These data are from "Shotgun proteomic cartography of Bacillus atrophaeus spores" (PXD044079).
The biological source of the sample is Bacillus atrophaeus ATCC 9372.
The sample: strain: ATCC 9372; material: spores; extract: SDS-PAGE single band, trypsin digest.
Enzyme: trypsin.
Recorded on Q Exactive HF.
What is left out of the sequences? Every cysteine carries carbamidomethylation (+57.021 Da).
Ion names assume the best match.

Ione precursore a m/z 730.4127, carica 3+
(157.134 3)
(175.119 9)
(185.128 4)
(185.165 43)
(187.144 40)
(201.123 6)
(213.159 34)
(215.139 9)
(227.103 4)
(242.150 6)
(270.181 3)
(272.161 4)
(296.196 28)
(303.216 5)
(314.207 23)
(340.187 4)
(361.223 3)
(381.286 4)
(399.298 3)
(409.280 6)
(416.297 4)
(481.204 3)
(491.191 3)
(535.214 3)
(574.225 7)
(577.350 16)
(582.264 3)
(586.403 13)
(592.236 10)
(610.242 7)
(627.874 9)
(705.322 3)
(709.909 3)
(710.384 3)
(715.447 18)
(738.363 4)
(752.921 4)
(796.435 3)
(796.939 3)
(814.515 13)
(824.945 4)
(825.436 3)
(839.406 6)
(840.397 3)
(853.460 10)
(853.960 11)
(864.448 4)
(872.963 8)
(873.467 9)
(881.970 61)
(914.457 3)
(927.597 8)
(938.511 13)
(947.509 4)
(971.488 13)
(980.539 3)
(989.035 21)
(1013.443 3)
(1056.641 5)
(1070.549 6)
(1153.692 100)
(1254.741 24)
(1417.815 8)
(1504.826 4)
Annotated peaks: 1153.692 y10, 881.970 y17++, 185.165 a2, 187.144 int(TI-CO), 213.159 b2, 296.196 b3-H2O, 1254.741 y11, 314.207 b3, 989.035 y19++, 715.447 y6, 577.350 y10++, 938.511 y18++, 814.515 y7, 586.403 y5, 853.960 y16++ isotope, 853.460 y16++, 873.467 y17-H2O++ isotope, 627.874 y11++, 215.139 int(TI), 175.119 y1, 872.963 y17-H2O++, 1417.815 y12, 927.597 y8, 409.280 b4-H2O, 201.123 int(VT), 1056.641 y9, 303.216 y2, 416.297 y3, 1504.826 y13, 752.921 y13++, 227.103 int(PE), 340.187 int(PEL), 824.945 y15++, 272.161 int(TIG), 796.939 y14++ isotope, 796.435 y14++
Match: IVTIGGGSSYTPELVEGLIKR
Certainty: 99%
Modifications: none
Elemental formula: C98H165N25O31
Monoisotopic mass: 2188.2103 Da
Backbone bonds with an ion: 18 of 20
Organism: Bacillus atrophaeus
Observed mass: 2188.216 Da
Order taken from the database: I1-V2, G17-L18